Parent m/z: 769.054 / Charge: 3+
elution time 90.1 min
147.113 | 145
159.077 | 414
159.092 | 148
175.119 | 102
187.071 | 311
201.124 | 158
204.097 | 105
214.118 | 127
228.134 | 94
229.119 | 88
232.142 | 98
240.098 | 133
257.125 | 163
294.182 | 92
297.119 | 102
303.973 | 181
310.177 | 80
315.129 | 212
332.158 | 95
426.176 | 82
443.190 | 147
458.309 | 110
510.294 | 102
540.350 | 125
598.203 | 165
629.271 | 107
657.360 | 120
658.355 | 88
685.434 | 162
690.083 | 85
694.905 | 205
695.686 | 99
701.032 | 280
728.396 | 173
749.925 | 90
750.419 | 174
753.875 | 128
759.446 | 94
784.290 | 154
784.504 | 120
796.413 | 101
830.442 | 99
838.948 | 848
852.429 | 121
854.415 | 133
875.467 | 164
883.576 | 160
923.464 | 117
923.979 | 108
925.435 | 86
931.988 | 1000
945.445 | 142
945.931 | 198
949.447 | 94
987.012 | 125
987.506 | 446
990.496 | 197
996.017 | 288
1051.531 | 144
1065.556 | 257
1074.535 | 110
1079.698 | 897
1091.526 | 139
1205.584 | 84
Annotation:
175.119	y1 +R
232.142	y2 +G
458.309	y4 +LI
685.434	y6 +NI
784.504	y7 +V
883.576	y8 +V
1079.698	y10 +PV
540.350	y10(2+)
694.905	y13(2+) +DGH
838.948	y15(2+) +C(+57.02)Q
931.988	y16(2+) +W
996.017	y17(2+) +Q
187.071	b2 +DA
315.129	b3 +Q
443.190	b4 +Q
629.271	b5 +W
749.925	y14-H2O(2+)
750.419	y14-NH3(2+)
830.442	y15-NH3(2+)
923.464	y16-NH3(2+)
987.012	y17-H2O(2+)
987.506	y17-NH3(2+)
1051.531	y18-NH3(2+)
297.119	b3-H2O
159.077	a2
214.118	internal VN
228.134	internal NI
257.125	internal QQ
159.092	immonium W
Top candidate: DAQQWC(+57.02)QDGHPVVVNILIGR
Conf.: near certain, 99%
Modified residues: carbamidomethylation on C6 | Chemical formula: C100H157N31O30S | Bonds covered: 12 of 19 | Residues the ladder does not order: D1-A2, C6-Q7, D8-H10, P11-V12, N15-I16
Probably mixed in: GTSVDGHSLASSNTDFAFSLYK/3 at m/z 768.70, with y1 147.113, y2 310.177, y4 510.294, y5 657.360, y6 728.396, y7 875.467, b10 925.435, y8 990.496, y10 1205.584

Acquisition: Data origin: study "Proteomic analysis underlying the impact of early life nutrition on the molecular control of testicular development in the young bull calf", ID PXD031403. The origin of the sample is Bos taurus. Experimental condition: material: testes parenchyma. Cleavage enzyme: trypsin. Acquired on Q Exactive with HCD.